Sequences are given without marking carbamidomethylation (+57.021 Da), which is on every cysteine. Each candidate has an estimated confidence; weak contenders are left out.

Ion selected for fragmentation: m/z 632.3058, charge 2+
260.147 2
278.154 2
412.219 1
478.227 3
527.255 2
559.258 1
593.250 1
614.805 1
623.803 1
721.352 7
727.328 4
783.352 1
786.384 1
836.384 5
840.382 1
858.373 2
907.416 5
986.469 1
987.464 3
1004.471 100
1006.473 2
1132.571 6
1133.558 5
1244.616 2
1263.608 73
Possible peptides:
1. MKPADKDAEMK: very high
Mods: none
Elemental formula: C52H90N14O18S2
Calculated monoisotopic mass: 1262.5999 Da
Mass error: -2.3 ppm
Cleavages seen: 9 of 10
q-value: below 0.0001
Residues whose order the peaks leave open: A8-E9
Annotated peaks: {"y2": 278.154, "y4": 478.227, "y5": 593.250, "y6": 721.352, "y7": 836.384, "y8": 907.416, "y9": 1004.471, "y10": 1132.571, "b2": 260.147, "b7": 786.384, "b9": 986.469, "b10(2+)": 559.258, "y9-NH3": 987.464, "b8-NH3": 840.382, "prec-NH3(2+)": 623.803, "prec": 1263.608, "KPAD internal": 412.219}

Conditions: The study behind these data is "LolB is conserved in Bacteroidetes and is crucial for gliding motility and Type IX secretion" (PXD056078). The sample was obtained from Flavobacterium johnsoniae. Peptides were generated by digestion with trypsin. The instrument was timsTOF Pro.